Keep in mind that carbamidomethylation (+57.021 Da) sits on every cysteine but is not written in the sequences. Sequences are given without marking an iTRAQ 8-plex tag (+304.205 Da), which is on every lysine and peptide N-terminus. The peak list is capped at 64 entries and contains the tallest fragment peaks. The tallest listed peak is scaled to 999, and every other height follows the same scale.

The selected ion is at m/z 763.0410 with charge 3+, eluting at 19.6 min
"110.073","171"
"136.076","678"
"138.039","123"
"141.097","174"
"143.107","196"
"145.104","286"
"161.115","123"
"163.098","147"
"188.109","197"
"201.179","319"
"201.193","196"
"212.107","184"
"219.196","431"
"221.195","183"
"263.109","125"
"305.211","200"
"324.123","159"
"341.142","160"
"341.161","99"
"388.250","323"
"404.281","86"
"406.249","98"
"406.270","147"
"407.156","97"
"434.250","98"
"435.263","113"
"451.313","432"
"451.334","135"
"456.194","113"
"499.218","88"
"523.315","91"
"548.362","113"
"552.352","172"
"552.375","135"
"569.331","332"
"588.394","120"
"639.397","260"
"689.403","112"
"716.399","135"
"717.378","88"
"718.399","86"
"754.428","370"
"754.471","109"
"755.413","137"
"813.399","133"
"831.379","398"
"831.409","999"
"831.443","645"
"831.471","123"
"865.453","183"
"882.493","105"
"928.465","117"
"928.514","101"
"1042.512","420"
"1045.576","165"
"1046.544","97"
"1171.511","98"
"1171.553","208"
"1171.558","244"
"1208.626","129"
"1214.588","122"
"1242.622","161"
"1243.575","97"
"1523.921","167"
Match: TYFDPNEAYQDSTK (firm)
PTMs: only the fixed ones | Chemical formula: C88[13C]14H151N23[15N]2O34 | Precursor mass error: -11.1 ppm | Bond coverage: 11 of 13 | Measured neutral mass: 2286.101 Da
Matched peaks: 136.08 (immonium Y); 305.21 (intact tag); 407.16 (YQD internal); 451.31 (y1); 552.38 (y2); 569.33 (b2); 639.40 (y3); 716.40 (b3); 754.43 (y4); 813.40 (b4-H2O); 831.41 (b4); 865.45 (y5-NH3); 882.49 (y5); 928.47 (b5); 1042.51 (b6); 1171.56 (b7)

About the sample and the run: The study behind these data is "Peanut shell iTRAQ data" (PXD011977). The material is from Arachis hypogaea. Conditions of this sample: run type: fraction series; material: shell; extract: high-pH reversed-phase peptide fraction; itraq channels: mixed treatment conditions. Enzymatic digestion was performed using trypsin. Mass spectrometer: TripleTOF 5600.